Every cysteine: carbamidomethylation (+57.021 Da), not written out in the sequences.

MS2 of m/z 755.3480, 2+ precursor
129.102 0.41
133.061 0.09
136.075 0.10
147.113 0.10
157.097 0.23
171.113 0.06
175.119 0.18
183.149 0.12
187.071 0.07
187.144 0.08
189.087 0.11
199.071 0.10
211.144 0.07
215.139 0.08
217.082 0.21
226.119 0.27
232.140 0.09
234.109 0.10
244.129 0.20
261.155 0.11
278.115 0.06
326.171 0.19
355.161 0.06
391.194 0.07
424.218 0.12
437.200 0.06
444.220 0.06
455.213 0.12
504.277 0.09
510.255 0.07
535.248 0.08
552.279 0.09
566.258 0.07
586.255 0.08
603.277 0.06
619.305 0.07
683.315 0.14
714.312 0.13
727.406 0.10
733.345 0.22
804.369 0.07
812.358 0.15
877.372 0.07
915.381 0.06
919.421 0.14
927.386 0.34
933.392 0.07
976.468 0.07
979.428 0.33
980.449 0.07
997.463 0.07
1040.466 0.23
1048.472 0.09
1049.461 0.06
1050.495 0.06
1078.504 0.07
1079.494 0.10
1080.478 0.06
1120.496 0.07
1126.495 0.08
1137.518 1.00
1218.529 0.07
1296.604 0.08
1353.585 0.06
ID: GVSEPLDEMQYNK
Reliability: 0.99
Modifications: none | Precursor mass error: -0.2 ppm | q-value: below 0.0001 | Source protein: Glycoside hydrolase family 38 central domain-containing protein (g.41821, A0A1B6ERN5) | Residues the ladder does not order: G1-V2
Interpreted peaks:
- y9, 1137.518
- a2, 129.102
- y7, 927.386
- b3-H2O, 226.119
- y8, 1040.466
- b2, 157.097
- int SE, 217.082
- b3, 244.129
- int PLD, 326.171
- y6, 812.358
- y5, 683.315
- int PLDEMQ, 714.312
- int PL-CO, 183.149
- int EPLD, 455.213
- y3, 424.218
- int SE-CO, 189.087
- y2, 261.155
- Y immonium, 136.075
- y1, 147.113
- int SE-H2O, 199.071
- y4, 552.279
- y4-NH3, 535.248
- int PLDEM, 586.255
- int PL, 211.144
- y9-NH3, 1120.496
- b4-H2O, 355.161
- y11, 1353.585
- int YN, 278.115

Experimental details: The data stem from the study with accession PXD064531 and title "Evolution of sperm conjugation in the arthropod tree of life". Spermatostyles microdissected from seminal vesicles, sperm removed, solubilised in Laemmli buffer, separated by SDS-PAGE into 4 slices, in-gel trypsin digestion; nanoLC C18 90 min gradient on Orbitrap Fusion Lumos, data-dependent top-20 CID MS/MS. Sample conditions: organism: Cuerna striata; material: spermatostyles (pooled from several males); extract: SDS-PAGE gel slice, in-gel tryptic digest; fraction: gel slice 2. The sample was digested using trypsin. Instrument | Orbitrap Fusion Lumos.